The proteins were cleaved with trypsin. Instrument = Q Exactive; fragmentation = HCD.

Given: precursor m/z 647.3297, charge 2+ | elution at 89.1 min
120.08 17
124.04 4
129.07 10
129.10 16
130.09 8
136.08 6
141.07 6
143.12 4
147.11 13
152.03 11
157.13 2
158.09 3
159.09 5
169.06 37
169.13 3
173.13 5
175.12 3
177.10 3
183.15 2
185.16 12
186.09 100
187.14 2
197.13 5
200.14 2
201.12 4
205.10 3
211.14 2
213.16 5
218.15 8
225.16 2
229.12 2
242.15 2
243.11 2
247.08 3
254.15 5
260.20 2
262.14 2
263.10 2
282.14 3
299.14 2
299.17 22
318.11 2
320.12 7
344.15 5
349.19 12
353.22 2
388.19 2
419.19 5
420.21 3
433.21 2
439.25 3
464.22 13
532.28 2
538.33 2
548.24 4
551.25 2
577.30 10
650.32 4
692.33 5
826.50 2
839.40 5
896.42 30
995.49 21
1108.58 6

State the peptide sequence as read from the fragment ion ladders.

The precursor's neutral mass is 1292.645 Da, given m/z 647.3297 and charge 2+.

The y ions, taken from the C-terminus, build up from water plus a proton (19.018):
y1 147.11: +128.09 = K
y2 218.15: +71.04 = A
y3 349.19: +131.04 = M
y4 464.22: +115.03 = D
y5 577.30: +113.08 = L/I
y6 692.33: +115.03 = D
y7 839.40: +147.07 = F
y8 896.42: +57.02 = G
y9 995.49: +99.07 = V
y10 1108.58: +113.09 = L/I
How far from the last y ion to MH+? 185.07 = a gap that could be A + N, or G + Q

b series, read from the N-terminus, beginning at a proton (1.007):
b2 186.09: +185.08 = a gap that could be A + N, or G + Q
b3 299.17: +113.08 = L/I

What the steps support is (185.08 Da)LVGFDLDMAK; they leave the rest open. L stands for leucine or isoleucine, which have the same mass.

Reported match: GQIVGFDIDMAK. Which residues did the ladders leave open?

- GQ: calculated 185.080, observed 185.08
Its calculated mass is 1292.643 Da, and the precursor gives 1292.645.

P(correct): 99%
What each peak is: 120.08 -> Imm-F, 129.10 -> y_1-H2O, 130.09 -> y_1-NH3, 147.11 -> y_1, 158.09 -> a_2, 169.06 -> b_2-NH3, 177.10 -> int GF-CO, 185.16 -> int IV-CO, 186.09 -> b_2, 200.14 -> y_2-H2O, 201.12 -> y_2-NH3, 205.10 -> int GF, 213.16 -> int IV, 218.15 -> y_2, 229.12 -> int DI, 242.15 -> int QI, 247.08 -> int DM, 263.10 -> int FD, 282.14 -> b_3-NH3, 299.17 -> b_3, 318.11 -> int DMA, 320.12 -> int GFD, 344.15 -> int DID, 349.19 -> y_3, 419.19 -> int VGFD, 433.21 -> int GFDI, 464.22 -> y_4, 577.30 -> y_5, 692.33 -> y_6, 839.40 -> y_7, 896.42 -> y_8, 995.49 -> y_9, 1108.58 -> y_10